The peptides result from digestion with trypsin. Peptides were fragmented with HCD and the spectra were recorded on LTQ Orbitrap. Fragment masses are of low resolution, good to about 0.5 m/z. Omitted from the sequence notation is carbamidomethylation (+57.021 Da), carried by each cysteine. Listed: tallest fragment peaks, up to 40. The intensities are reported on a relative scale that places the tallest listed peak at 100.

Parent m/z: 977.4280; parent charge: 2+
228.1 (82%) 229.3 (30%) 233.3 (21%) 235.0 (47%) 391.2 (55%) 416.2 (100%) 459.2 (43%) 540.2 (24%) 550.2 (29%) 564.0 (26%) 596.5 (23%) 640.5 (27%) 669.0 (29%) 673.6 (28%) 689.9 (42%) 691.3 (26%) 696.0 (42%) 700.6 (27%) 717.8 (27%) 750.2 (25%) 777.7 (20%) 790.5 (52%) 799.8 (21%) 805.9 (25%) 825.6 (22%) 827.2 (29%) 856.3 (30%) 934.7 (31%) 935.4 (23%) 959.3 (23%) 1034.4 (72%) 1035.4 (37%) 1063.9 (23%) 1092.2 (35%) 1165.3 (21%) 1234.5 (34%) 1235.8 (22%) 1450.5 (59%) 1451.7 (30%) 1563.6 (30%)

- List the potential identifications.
  INYITDSLVEDCDPHY
Confidence: secure, 99%

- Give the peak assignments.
  416.2 -> y3, 228.1 -> b2, 1034.4 -> y8, 1450.5 -> y12, 391.2 -> b3, 1035.4 -> y8 isotope, 1234.5 -> y10, 1451.7 -> y12 isotope, 1563.6 -> y13, 691.3 -> y5, 935.4 -> y7

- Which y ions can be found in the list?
  y3, y5, y7, y8, y10, y12 and y13.

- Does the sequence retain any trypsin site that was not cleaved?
  No.